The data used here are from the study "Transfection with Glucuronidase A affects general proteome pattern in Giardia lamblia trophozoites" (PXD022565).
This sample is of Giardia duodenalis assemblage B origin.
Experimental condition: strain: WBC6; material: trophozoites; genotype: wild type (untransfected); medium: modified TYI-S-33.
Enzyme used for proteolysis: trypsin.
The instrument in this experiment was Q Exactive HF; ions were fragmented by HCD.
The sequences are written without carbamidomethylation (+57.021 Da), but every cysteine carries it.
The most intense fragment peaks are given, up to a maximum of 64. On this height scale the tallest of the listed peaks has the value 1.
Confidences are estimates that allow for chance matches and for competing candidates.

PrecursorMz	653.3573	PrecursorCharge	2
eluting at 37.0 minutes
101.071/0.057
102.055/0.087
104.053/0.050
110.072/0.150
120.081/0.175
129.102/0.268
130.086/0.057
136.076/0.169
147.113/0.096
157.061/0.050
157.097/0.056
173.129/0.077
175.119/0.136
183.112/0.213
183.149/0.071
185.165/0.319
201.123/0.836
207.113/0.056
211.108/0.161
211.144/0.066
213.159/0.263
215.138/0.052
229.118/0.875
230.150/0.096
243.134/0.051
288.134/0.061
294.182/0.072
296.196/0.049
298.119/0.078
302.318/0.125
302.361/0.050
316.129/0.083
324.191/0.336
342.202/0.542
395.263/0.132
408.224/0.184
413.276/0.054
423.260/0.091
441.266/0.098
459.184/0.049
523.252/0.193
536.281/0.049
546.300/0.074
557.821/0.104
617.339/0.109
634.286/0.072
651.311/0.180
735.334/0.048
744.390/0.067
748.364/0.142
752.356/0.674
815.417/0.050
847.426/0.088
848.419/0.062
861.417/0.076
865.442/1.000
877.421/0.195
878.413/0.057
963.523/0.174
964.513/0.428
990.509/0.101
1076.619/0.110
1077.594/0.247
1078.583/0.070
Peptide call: EVLVLTQDNFK
Probability correct: 99%
Alternatives: none
Formula: C59H96N14O19
Precursor mass error: +1.9 ppm
Cleavage: one end was not made by the enzyme
Order not fixed by the main ion series: E1-V2
Fragment annotation: 865.442 y7, 229.118 b2, 201.123 a2, 752.356 y6, 342.202 b3, 964.513 y8, 324.191 b3-H2O, 185.165 internal VL-CO, 129.102 y1-H2O, 213.159 internal VL, 1077.594 y9, 523.252 y4, 408.224 y3, 651.311 y5, 120.081 F immonium, 211.108 b2-H2O, 147.113 y1, 423.260 b4-H2O, 847.426 y7-H2O, 102.055 a1, 634.286 y5-NH3, 294.182 y2, 848.419 y7-NH3, 101.071 Q immonium, 130.086 y1-NH3, 215.138 internal LT, 459.184 internal TQDN, 735.334 y6-NH3